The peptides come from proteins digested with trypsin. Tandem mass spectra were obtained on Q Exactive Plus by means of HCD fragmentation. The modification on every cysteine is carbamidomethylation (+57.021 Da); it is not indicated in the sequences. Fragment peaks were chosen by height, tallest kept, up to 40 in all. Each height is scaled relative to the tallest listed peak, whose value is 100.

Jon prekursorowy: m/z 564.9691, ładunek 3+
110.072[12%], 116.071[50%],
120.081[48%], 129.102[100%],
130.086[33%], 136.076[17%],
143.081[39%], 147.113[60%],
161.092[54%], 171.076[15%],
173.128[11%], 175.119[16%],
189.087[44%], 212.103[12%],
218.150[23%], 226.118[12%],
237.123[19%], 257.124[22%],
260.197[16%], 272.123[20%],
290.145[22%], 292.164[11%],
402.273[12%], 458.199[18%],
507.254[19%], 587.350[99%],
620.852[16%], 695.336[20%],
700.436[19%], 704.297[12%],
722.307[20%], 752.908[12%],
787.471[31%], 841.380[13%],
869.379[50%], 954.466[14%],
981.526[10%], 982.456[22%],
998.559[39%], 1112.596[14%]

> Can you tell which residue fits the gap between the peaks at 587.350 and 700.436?
Peak-to-peak difference 113.086; matches leucine or isoleucine (L/I), residue mass 113.084.

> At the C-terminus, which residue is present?
Lysine [K].

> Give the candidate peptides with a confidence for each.
STTYKNPNSIGQAIAK [0.99]

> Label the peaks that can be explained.
y1-H2O = 129.102; y6 = 587.350; y1 = 147.113; a2 = 161.092; b2 = 189.087; y10 = 998.559; y1-NH3 = 130.086; y8 = 787.471; y2 = 218.150; GQA internal = 257.124; b3-H2O = 272.123; b6 = 695.336; TYKN internal = 507.254; y7 = 700.436; imm(Y) = 136.076; y12++ = 620.852; b2-H2O = 171.076; y11 = 1112.596; NP internal = 212.103; y14++ = 752.908; y4 = 402.273; YK internal = 292.164; y10-NH3 = 981.526

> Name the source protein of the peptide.
arginine--tRNA ligase (AXG93_3459s1170, A0A176W4C6), residues 155 to 170.

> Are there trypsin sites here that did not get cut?
1, after K5.

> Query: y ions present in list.
y1, y2, y4, y6, y7, y8, y10, y11, y12 and y14.